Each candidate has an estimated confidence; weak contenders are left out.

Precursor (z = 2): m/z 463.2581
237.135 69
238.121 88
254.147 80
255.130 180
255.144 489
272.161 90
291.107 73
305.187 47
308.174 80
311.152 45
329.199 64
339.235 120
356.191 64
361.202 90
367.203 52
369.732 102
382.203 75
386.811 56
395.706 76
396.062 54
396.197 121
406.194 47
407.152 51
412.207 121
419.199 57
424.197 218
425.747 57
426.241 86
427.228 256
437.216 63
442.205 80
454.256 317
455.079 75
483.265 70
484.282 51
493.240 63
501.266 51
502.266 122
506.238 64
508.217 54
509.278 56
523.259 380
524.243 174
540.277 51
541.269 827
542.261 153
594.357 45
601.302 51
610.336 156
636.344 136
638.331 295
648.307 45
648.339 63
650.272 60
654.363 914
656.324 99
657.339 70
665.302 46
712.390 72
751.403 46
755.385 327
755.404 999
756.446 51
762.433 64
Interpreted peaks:
m/z 255.144: y2
m/z 427.228: y4
m/z 541.269: y5
m/z 654.363: y6
m/z 755.404: y7
m/z 272.161: b3
m/z 237.135: y2-H2O
m/z 308.174: y3-H2O
m/z 523.259: y5-H2O
m/z 524.243: y5-NH3
m/z 636.344: y6-H2O
m/z 425.747: y8-H2O++
m/z 426.241: y8-NH3++
m/z 254.147: b3-H2O
m/z 454.256: prec-H2O++
m/z 424.197: internal NTAH
ID: GITINTAHV (0.99)
Elemental formula: C40H68N12O13
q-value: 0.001
Protein's organism: Caulobacter vibrioides
Observed mass: 924.502 Da

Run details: Material from Caulobacter vibrioides NA1000 was analysed. Experimental condition: strain: NA1000; medium: PYE. Digestion of the proteins employed trypsin. The measurements were made on timsTOF Pro.